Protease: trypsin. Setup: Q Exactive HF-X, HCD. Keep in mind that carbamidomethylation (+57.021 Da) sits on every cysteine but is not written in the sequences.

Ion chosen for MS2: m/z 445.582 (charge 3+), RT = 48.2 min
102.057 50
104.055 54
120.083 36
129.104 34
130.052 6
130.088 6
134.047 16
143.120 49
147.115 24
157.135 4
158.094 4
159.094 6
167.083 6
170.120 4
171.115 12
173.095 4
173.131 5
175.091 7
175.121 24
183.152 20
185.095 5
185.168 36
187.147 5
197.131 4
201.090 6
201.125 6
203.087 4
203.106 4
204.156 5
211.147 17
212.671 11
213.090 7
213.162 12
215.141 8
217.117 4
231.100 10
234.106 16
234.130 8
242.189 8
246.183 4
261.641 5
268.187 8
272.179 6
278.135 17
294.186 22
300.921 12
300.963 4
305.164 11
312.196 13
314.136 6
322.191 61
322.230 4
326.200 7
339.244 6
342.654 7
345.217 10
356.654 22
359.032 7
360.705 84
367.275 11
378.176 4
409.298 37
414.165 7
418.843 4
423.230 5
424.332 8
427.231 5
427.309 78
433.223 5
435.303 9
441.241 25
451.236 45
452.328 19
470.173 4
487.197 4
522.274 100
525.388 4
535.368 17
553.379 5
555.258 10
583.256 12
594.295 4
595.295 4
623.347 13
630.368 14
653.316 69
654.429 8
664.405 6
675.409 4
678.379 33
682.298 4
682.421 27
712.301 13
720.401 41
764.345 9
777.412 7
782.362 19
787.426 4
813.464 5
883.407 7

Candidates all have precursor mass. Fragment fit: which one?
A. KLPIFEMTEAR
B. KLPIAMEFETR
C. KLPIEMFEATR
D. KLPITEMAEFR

Best fit: D
Counting the matched b and y ions gives 5 for A, 6 for B, 5 for C and 14 for D.

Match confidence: very strong
Explained peaks: {"y1": 175.121, "y2": 322.191, "y3": 451.236, "y4": 522.274, "y4^2+": 261.641, "y5": 653.316, "y6": 782.362, "y7": 883.407, "b2": 242.189, "b3": 339.244, "b4": 452.328, "b5": 553.379, "b6": 682.421, "b7": 813.464, "y1-NH3": 158.094, "y2-NH3": 305.164, "y3-H2O": 433.223, "y3-H2O^2+": 217.117, "y6-H2O": 764.345, "b4-NH3": 435.303, "b5-H2O": 535.368, "b5-H2O^2+": 268.187, "b6-H2O": 664.405, "a4": 424.332, "a6": 654.429, "PIT-H2O internal": 294.186, "PIT internal": 312.196, "PITE internal": 441.241, "imm(E)": 102.057, "imm(M)": 104.055, "imm(F)": 120.083}